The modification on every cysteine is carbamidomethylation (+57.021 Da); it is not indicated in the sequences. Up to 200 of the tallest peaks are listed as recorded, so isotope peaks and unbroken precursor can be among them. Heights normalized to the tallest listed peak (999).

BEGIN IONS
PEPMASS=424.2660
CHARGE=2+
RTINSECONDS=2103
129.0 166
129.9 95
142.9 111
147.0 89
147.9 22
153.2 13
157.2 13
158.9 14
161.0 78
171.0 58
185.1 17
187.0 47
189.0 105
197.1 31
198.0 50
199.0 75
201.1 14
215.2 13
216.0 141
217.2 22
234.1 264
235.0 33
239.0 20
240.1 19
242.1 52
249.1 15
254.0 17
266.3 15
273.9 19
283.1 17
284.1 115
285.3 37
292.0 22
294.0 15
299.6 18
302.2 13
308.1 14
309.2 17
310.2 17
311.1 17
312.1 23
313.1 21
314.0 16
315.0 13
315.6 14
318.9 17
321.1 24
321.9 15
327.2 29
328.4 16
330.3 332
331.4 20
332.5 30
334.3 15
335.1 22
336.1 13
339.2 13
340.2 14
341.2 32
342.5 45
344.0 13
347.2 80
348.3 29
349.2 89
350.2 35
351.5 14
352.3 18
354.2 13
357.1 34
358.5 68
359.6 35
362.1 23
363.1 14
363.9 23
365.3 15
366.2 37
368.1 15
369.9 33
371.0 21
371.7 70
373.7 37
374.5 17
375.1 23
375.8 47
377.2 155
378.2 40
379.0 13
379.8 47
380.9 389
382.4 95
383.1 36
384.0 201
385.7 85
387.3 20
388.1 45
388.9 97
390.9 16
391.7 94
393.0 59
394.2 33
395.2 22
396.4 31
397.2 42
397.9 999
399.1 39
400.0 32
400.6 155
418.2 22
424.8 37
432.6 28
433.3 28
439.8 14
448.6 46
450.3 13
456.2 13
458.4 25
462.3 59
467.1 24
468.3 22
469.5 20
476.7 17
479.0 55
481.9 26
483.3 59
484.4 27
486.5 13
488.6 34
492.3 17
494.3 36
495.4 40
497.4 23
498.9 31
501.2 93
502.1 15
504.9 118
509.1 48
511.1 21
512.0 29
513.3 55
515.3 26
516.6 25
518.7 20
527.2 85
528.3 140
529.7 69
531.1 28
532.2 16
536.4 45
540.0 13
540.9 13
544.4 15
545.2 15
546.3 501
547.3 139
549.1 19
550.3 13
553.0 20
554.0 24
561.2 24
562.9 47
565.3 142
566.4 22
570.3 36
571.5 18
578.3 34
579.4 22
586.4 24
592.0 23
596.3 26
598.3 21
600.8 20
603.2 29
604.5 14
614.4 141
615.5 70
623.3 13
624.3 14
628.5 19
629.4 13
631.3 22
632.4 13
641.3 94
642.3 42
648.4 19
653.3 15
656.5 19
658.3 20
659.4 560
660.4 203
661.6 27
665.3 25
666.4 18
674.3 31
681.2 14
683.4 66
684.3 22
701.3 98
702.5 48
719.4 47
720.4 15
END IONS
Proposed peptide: STLKALSK
Confidence: 0.99
Mods: none | Precursor mass error: -0.0 ppm | Bonds covered: 7 of 7 | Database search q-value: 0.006 | From protein: Probable acetylornithine aminotransferase, mitochondrial (arg1, O74548) | Measured neutral mass: 846.517 Da | Residues the ladder does not order: none
Assignments:
- y1 +K, 147.0
- y2 +S, 234.1
- y3 +L, 347.2
- y4 +A, 418.2
- y5 +K, 546.3
- y6 +L, 659.4
- y6++, 330.3
- y7++ +T, 380.9
- b2 +ST, 189.0
- b5 +LKA, 501.2
- b6 +L, 614.4
- b7 +S, 701.3
- y1-H2O, 129.0
- y5-H2O, 528.3
- b2-H2O, 171.0
- b3-H2O, 284.1
- b5-H2O, 483.3
- b6-H2O, 596.3
- b7-H2O, 683.4
- b5 isotope, 502.1
- y5 isotope, 547.3
- b6 isotope, 615.5
- y6 isotope, 660.4
- b7 isotope, 702.5

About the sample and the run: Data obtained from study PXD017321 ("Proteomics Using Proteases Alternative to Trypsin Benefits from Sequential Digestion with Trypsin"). The sample under study is from Schizosaccharomyces pombe OY26. Conditions of this sample: strain: oy26; material: whole cell lysate; extract: in-gel digest with GluC. Cleavage enzyme: Glu-C. Setup: LTQ Orbitrap Elite, CID. MS2 resolution: low (0.5 m/z tolerance).